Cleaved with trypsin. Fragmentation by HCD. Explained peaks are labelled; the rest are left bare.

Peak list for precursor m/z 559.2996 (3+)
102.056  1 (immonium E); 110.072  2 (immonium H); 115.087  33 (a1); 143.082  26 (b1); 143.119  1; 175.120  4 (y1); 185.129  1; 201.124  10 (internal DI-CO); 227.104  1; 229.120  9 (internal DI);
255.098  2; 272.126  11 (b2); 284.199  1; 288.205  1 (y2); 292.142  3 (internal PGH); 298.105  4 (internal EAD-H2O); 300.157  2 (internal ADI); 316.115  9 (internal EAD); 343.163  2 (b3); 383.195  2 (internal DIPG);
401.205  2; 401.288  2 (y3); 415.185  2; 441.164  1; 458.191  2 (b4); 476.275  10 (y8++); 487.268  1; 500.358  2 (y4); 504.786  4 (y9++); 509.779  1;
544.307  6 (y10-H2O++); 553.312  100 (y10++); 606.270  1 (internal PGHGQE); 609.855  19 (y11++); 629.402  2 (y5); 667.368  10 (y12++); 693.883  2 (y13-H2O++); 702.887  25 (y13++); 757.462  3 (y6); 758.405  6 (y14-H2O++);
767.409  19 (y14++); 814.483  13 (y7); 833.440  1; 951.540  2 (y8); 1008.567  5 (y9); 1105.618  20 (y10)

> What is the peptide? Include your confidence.
(carb)-VEADIPGHGQEVLIR
Estimated confidence: 99%

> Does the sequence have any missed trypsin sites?
No.

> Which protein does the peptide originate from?
Myoglobin (MB, P02144), residues 18 to 32.

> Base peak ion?
m/z 553.312 represents y10++, namely the last 10 residues (PGHGQEVLIR), charge 2+.